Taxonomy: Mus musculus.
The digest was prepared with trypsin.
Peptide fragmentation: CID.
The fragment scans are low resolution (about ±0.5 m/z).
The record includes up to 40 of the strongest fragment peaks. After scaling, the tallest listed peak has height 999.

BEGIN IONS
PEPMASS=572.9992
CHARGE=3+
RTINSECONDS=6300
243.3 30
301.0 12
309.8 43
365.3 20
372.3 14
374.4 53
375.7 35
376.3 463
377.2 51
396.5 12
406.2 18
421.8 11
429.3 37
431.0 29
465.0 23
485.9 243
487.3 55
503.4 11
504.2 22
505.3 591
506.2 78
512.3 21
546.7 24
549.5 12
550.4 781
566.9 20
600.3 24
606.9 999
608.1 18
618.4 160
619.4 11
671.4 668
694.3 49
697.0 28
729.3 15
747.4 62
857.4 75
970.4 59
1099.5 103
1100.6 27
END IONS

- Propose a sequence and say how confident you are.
  (tmt)-TYTVYLELEK(tmt)
Confidence in the match: 99%

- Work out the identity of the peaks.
  309.8 y3^2, 374.4 y4^2, 376.3 y1, 377.2 y1 M+1, 429.3 b5^2, 431.0 y5^2, 485.9 b6^2, 487.3 y2-H2O, 505.3 y2, 506.2 y2 M+1, 512.3 y6^2, 550.4 b7^2, 566.9 precursor-H2O^3, 600.3 y3-H2O, 606.9 b8^2, 618.4 y3, 619.4 y3 M+1, 671.4 b9^2, 694.3 b4, 747.4 y4, 857.4 b5, 970.4 b6, 1099.5 b7, 1100.6 b7 M+1

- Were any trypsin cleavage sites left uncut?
  No missed sites.

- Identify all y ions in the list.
  y1, y2, y3, y4, y5 and y6.